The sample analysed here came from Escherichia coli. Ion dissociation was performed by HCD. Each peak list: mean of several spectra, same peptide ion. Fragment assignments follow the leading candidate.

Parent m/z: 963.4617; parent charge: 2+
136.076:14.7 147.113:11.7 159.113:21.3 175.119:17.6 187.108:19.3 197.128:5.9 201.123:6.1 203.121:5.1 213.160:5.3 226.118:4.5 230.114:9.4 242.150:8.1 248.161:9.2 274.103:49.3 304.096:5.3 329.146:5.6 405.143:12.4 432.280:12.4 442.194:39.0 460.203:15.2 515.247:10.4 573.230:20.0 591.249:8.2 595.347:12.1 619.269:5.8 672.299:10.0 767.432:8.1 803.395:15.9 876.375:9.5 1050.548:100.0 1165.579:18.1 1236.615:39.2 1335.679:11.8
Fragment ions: 136.076 -> Y immonium, 147.113 -> y1, 159.113 -> a2, 187.108 -> b2, 201.123 -> int(VT), 248.161 -> y2, 274.103 -> int(TGD), 304.096 -> int(GDM), 405.143 -> int(TGDM), 432.280 -> y4, 442.194 -> b5-18, 460.203 -> b5, 573.230 -> b6-18, 591.249 -> b6, 595.347 -> y5, 619.269 -> int(PGETAY), 672.299 -> b7-18, 767.432 -> y7, 876.375 -> b9, 1050.548 -> y10, 1165.579 -> y11, 1236.615 -> y12, 1335.679 -> y13
Proposed peptide: SVTGDMVADPGETAYALTK (prob. 99%)
PTMs: none
Backbone bonds with an ion: 11 of 18
Source protein: Oxidoreductase UcpA (ucpA, P37440)
Taxon: Escherichia coli
Residues whose order the peaks leave open: S1-V2, T3-D5, P10-E12, T13-A14, A16-L17